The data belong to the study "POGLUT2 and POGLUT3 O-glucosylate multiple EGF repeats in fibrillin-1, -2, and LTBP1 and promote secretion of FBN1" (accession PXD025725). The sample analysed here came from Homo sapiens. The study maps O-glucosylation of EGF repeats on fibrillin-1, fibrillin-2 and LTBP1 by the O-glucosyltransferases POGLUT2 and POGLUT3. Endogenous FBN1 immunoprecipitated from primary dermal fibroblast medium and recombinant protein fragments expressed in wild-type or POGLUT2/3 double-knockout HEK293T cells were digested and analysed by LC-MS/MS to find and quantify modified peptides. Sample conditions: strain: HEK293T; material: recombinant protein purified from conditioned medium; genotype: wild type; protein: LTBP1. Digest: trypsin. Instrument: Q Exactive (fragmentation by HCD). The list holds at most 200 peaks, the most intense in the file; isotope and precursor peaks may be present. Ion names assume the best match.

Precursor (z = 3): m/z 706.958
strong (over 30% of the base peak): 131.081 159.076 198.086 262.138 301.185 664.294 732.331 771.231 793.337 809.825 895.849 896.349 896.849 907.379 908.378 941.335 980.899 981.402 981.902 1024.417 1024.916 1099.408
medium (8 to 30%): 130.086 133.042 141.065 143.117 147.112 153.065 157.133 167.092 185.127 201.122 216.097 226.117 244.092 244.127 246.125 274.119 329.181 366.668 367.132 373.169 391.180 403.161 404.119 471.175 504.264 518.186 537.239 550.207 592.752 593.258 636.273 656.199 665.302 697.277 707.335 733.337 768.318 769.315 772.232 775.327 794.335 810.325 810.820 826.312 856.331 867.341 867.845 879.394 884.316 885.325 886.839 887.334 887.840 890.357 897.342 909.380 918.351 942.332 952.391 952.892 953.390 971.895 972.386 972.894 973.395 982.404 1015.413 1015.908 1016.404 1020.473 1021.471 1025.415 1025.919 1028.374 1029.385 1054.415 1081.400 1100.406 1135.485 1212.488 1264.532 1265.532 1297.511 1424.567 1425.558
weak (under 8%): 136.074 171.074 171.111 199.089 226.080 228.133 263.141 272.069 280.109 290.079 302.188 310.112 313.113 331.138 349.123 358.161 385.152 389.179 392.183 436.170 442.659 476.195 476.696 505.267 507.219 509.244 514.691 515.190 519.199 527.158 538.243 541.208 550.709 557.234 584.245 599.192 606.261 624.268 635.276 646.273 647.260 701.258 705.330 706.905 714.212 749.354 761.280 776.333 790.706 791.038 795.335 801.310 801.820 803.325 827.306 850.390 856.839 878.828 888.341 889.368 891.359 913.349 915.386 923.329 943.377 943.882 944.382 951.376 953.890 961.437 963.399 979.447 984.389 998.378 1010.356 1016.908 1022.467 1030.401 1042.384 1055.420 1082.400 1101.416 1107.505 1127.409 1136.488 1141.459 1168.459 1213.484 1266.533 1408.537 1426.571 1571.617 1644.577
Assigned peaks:
y1-NH3 130.09
a2 131.08
imm C(cam) 133.04
b2-H2O 141.07
int GL-CO 143.12
y1 147.11
b2 159.08
int GL 171.11
b3-H2O 198.09
b3-H2O isotope 199.09
b3 216.10
int NE-H2O 226.08
int IN 228.13
int NE 244.09
y2-H2O 244.13
int C[+57.0215]L-CO 246.13
y2 262.14
y2 isotope 263.14
int C[+57.0215]E-H2O 272.07
int C[+57.0215]L 274.12
int C[+57.0215]E 290.08
a4 301.19
a4 isotope 302.19
int DH[+57.0215] 310.11
b4 329.18
int EDI 358.16
int GDH[+57.0215] 367.13
y3-H2O 373.17
int EC[+57.0215]L-H2O 385.15
y3 391.18
y3 isotope 392.18
int EC[+57.0215]L 403.16
int NEC[+57.0215] 404.12
y4 504.26
y4 isotope 505.27
int C[+57.0215]EDI 518.19
b10++ 550.21
b10++ isotope 550.71
y5 664.29
y5 isotope 665.30
y6-H2O 775.33
y6-H2O isotope 776.33
y6 793.34
y6 isotope 794.34
y6 2nd isotope 795.34
y12-NH3++ 801.31
y12++ 809.83
y12++ isotope 810.33
y12++ 2nd isotope 810.82
b15-NH3++ 856.33
b15-NH3++ isotope 856.84
y13++ 867.34
y13++ isotope 867.85
y14-H2O++ 886.84
y14-NH3++ 887.33
y14-NH3++ isotope 887.84
y14-NH3++ 2nd isotope 888.34
y7-H2O 889.37
y7-NH3 890.36
y7-NH3 isotope 891.36
y14++ 895.85
y14++ isotope 896.35
y14++ 2nd isotope 896.85
y7 907.38
y7 isotope 908.38
y7 2nd isotope 909.38
y15-H2O++ 943.38
y15-H2O++ isotope 943.88
y15-H2O++ 2nd isotope 944.38
y15++ 952.39
y15++ isotope 952.89
y15++ 2nd isotope 953.39
y15++ 3rd isotope 953.89
y16-H2O++ 971.90
y16-NH3++ 972.39
y16-NH3++ isotope 972.89
y16-NH3++ 2nd isotope 973.40
y16++ 980.90
y16++ isotope 981.40
y16++ 2nd isotope 981.90
y16++ 3rd isotope 982.40
b9 984.39
y17-H2O++ 1015.41
y17-NH3++ 1015.91
y17-NH3++ isotope 1016.40
y17-NH3++ 2nd isotope 1016.91
y17++ 1024.42
y17++ isotope 1024.92
y17++ 2nd isotope 1025.42
y17++ 3rd isotope 1025.92
b10-H2O 1081.40
b10-H2O isotope 1082.40
b10 1099.41
b10 isotope 1100.41
b10 2nd isotope 1101.42
y9 1135.49
y9 isotope 1136.49
b11 1212.49
b11 isotope 1213.48
y10 1264.53
y10 isotope 1265.53
y10 2nd isotope 1266.53
y11 1424.57
Candidates:
1. ASGLGDH[+57.0215]C[+57.0215]EDINEC[+57.0215]LEDK, probability 90%
Modifications: carbamidomethylation on H7, carbamidomethylation on C8 and carbamidomethylation on C14
Cleavages seen: 17 of 17
Protein: Latent-transforming growth factor beta-binding protein 1 (LTBP1, Q14766)
Location: 1152-1169
Organism: Homo sapiens